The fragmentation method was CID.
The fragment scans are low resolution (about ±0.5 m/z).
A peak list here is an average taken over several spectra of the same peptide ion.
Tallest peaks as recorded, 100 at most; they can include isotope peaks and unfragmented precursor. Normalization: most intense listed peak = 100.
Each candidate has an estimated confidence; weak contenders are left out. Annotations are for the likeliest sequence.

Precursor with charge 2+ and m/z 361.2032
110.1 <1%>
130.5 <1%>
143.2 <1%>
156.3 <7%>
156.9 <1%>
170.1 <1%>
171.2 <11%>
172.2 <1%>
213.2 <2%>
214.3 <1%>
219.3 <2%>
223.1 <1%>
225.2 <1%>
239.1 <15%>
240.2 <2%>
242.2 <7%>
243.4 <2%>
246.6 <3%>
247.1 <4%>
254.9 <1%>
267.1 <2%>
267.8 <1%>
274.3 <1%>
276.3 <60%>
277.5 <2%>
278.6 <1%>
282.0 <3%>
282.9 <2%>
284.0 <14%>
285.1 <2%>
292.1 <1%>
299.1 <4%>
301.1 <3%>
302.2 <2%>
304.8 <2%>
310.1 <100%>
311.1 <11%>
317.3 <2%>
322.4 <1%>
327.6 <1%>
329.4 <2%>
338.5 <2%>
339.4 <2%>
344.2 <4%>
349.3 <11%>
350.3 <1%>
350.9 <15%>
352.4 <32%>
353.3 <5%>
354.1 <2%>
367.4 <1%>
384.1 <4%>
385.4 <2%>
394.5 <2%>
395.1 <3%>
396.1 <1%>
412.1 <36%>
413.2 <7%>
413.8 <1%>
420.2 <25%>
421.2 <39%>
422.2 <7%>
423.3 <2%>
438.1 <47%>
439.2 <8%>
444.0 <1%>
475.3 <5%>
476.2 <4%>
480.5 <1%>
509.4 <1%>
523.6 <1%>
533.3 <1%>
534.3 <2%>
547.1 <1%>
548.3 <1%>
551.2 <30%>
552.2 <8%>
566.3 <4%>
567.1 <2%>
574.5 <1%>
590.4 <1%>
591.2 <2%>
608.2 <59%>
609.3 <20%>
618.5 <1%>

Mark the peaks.
| m/z | ion |
|---|---|
| 310.1 | y3 +PGH |
| 438.1 | y4 +Q |
| 551.2 | y5 +I |
| 276.3 | y5(2+) |
| 608.2 | y6 +G |
| 171.2 | b2 +IG |
| 284.0 | b3 +I |
| 412.1 | b4 +Q |
| 566.3 | b6 +PG |
| 420.2 | y4-18 |
| 591.2 | y6-17 |
| 395.1 | b4-17 |
| 352.4 | parent-18(2+) |
| 396.1 | b4-17 M+1 |
| 413.2 | b4 M+1 |
| 439.2 | y4 M+1 |
| 552.2 | y5 M+1 |
| 609.3 | y6 M+1 |

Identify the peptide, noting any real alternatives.
IGIQPGH [secure, 99%]